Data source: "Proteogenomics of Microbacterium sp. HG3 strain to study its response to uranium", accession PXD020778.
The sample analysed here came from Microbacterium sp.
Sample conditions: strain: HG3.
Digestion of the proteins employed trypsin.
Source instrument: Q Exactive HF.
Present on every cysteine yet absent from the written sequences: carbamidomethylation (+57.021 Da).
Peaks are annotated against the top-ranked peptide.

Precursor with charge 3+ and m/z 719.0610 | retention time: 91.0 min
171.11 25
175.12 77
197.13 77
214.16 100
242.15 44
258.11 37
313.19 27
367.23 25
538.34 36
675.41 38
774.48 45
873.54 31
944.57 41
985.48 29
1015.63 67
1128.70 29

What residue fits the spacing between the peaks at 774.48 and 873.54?
With a residue mass of 99.07, valine (V) matches the gap of 99.06.

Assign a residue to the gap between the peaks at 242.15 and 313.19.
The match is alanine (A): gap 71.04, residue mass 71.04.

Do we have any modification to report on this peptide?
No modifications to list.

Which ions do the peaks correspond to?
175.12 y1
538.34 y4
675.41 y5
774.48 y6
873.54 y7
944.57 y8
1015.63 y9
1128.70 y10
242.15 b2
313.19 b3
214.16 a2
171.11 internal AV
258.11 internal ADA

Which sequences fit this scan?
{"QLAVADAADGDLAAVVHHLIR": "99%"}

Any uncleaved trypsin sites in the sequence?
Missed cleavages: none.

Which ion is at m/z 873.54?
That's y7 at m/z 873.54, in other words the last 7 residues (VVHHLIR), charge 1+.

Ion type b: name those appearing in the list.
b2 and b3.